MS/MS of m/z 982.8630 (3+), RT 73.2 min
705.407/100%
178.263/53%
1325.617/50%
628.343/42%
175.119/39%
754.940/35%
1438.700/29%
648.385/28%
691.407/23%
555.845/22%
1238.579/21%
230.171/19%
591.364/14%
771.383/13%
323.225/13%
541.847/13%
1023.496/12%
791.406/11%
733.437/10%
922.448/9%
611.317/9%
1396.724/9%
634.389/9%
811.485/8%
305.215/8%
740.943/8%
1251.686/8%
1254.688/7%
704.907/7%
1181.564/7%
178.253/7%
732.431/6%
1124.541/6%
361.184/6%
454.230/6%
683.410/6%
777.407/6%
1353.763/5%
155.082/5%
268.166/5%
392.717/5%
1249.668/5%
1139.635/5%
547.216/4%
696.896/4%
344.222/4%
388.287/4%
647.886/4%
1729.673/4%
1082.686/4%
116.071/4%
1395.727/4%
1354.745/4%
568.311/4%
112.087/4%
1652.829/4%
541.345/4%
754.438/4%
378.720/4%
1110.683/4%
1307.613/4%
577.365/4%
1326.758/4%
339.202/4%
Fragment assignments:
175.119: y1 +R
361.184: y3 +AD
628.343: y6 +PGI
791.406: y7 +Y
922.448: y8 +M
1023.496: y9 +T
1124.541: y10 +T
1181.564: y11 +G
1238.579: y12 +G
1325.617: y13 +S
1438.700: y14 +L
1110.683: b4
555.845: b4^2
591.364: b5^2 +A
648.385: b6^2 +N
705.407: b7^2 +N
754.940: b8^2 +V
811.485: b9^2 +L
611.317: y6-NH3
1307.613: y13-H2O
696.896: b7-NH3^2
1082.686: a4
155.082: int. PG
268.166: int. PGI
339.202: int. PGIA
454.230: int. PGIAD
112.087: imm(R-NH3)
305.215: whole tag
Suggested sequence: [+304.2071]-K[+304.2071]D[-18.0106]LYANNVLSGGTTMYPGIADR (0.85); else other (0.15)
Formula: C118[13C]14H210N30[15N]4O39S; Calculated monoisotopic mass: 2945.5566 Da; Share of listed intensity explained: 63%; Measured neutral mass: 2945.567 Da; Residues whose order the peaks leave open: K1-Y4, P17-I19, A20-D21

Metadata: Sample from Mus musculus. The sample: material: heart. Protease for the digest: trypsin. Spectra were acquired by HCD fragmentation; the instrument was Orbitrap Fusion Lumos.